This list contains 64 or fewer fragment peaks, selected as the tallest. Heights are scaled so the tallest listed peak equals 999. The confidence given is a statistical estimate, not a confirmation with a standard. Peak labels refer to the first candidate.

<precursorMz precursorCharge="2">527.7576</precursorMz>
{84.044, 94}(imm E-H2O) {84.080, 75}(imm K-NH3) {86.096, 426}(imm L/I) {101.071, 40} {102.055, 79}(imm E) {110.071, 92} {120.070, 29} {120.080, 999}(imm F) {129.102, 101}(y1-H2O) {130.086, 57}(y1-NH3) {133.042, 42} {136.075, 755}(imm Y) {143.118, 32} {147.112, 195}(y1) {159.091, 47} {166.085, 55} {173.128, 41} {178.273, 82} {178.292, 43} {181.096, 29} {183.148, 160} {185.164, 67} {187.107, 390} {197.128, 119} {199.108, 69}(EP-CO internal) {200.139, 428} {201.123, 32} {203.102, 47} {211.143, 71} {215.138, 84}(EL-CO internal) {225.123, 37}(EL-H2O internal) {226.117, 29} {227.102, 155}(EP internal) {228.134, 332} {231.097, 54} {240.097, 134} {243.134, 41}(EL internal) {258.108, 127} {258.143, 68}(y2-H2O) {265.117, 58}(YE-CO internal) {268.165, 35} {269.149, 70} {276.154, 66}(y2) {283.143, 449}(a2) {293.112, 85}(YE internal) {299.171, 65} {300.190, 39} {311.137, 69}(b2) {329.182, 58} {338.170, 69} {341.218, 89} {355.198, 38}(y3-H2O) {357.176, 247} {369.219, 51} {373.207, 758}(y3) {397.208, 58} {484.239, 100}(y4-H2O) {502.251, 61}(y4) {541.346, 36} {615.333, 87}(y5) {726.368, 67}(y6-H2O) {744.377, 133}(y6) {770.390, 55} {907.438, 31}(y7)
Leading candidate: FYELEPEK (secure)
Mods: none
Chemical formula: C50H71N9O16
Monoisotopic mass: 1053.5019 Da
Precursor error: -1.2 ppm
Bonds covered: 7 of 7
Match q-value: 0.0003
Protein: Glycogen phosphorylase, brain form (PYGB, P11216)

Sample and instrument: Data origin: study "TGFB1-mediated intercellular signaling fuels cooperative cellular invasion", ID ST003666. The sample originates from Homo sapiens. Conditions of this sample: material: conditioned medium; strain: leader subpopulation. Digestion protease: trypsin. Mass spectrometer: Thermo Orbitrap Fusion Lumos Tribrid. Fragmentation method: HCD.